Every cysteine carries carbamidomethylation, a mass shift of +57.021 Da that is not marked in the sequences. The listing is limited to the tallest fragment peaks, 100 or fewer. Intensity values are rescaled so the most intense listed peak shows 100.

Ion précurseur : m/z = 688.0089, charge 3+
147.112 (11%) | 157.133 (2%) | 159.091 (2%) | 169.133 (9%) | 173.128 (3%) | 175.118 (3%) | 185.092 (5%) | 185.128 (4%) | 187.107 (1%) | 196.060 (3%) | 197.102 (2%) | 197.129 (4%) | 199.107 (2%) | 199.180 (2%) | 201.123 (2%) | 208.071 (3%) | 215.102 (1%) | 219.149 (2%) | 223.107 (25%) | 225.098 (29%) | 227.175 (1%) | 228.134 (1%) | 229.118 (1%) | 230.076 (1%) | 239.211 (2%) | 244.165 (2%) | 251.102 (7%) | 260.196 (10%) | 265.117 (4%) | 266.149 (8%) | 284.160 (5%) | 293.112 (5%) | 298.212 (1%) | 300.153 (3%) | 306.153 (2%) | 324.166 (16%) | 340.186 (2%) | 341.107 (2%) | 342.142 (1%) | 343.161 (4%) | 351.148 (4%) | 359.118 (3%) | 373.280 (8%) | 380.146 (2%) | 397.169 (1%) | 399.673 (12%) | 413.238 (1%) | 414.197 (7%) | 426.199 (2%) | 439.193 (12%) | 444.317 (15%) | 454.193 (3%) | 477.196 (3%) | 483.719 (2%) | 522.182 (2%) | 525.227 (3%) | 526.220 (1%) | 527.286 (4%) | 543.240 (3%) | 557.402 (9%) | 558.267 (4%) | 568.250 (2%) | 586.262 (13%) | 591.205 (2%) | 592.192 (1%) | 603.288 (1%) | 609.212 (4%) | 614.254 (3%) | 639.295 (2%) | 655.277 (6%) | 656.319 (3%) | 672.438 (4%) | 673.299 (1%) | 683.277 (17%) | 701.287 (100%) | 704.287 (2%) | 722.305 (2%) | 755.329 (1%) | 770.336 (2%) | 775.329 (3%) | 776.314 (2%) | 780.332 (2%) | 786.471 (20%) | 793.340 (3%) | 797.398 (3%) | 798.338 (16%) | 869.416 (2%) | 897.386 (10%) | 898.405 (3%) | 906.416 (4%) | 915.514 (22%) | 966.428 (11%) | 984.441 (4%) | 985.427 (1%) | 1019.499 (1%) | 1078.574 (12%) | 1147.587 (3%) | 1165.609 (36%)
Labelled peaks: [(147.112, "y1"), (260.196, "y2"), (373.280, "y3"), (444.317, "y4"), (557.402, "y5"), (786.471, "y7"), (915.514, "y8"), (1078.574, "y9"), (1165.609, "y10"), (225.098, "b2"), (324.166, "b3"), (439.193, "b4"), (586.262, "b5"), (701.287, "b6"), (351.148, "b6²⁺"), (798.338, "b7"), (399.673, "b7²⁺"), (984.441, "b9"), (1147.587, "y10-H2O"), (306.153, "b3-H2O"), (568.250, "b5-H2O"), (683.277, "b6-H2O"), (342.142, "b6-H2O²⁺"), (780.332, "b7-H2O"), (966.428, "b9-H2O"), (483.719, "b9-H2O²⁺"), (197.102, "a2"), (558.267, "a5"), (157.133, "internal IA-CO"), (169.133, "internal PV-CO"), (185.128, "internal IA"), (187.107, "internal VS"), (197.129, "internal PV"), (199.180, "internal LL-CO"), (201.123, "internal DI-CO"), (215.102, "internal VD"), (223.107, "internal SY-CO"), (227.175, "internal LL"), (229.118, "internal DI"), (230.076, "internal ND"), (251.102, "internal SY"), (265.117, "internal YE-CO"), (266.149, "internal PVS-H2O"), (284.160, "internal PVS"), (293.112, "internal YE"), (298.212, "internal IAL"), (300.153, "internal DIA"), (341.107, "internal END-H2O"), (343.161, "internal NDI"), (359.118, "internal END"), (380.146, "internal SYE"), (413.238, "internal DIAL"), (414.197, "internal NDIA"), (477.196, "internal VDFD"), (522.182, "internal YEND")]
Top candidate: SHVDFDPVSYENDIALLK (confidence 99%)
Calculated monoisotopic mass: 2061.0055 Da
Share of listed intensity explained: 82%
Stretches of unproven order: S1-H2, N12-D13

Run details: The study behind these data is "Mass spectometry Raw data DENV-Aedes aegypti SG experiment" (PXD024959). Species in the dataset: Aedes aegypti and Dengue virus. Digestion of the proteins employed trypsin.